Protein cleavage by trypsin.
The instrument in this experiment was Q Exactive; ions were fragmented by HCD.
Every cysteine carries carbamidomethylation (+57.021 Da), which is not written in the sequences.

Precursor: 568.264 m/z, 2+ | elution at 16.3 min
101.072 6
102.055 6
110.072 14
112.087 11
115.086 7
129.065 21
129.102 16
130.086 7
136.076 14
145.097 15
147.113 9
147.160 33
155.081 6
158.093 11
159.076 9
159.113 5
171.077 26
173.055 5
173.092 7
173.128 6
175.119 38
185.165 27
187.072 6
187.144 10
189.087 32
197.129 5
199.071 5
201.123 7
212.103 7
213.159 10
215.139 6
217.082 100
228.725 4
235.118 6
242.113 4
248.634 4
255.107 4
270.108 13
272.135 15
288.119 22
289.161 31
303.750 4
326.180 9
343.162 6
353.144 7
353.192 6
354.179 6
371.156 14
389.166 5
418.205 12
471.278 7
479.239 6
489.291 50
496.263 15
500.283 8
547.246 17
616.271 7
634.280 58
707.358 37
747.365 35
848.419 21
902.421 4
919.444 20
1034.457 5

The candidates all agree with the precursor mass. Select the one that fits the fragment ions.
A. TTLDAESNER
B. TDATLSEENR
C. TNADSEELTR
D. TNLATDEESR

Option B, TDATLSEENR.

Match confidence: 0.99
Labelled peaks:
imm(E)	102.055
imm(R-NH3)	112.087
int. AT-CO	145.097
int. AT-H2O	155.081
y1-NH3	158.093
int. DA-CO	159.076
int. AT	173.092
int. LS-CO	173.128
y1	175.119
int. DA	187.072
int. TL-CO	187.144
a2	189.087
int. TL-H2O	197.129
b2-H2O	199.071
int. LS	201.123
int. TL	215.139
b2	217.082
b3-H2O	270.108
y2-NH3	272.135
b3	288.119
y2	289.161
b4-H2O	371.156
b4	389.166
y3	418.205
y4	547.246
y5-H2O	616.271
y5	634.280
y6	747.365
y7	848.419
y8-NH3	902.421
y8	919.444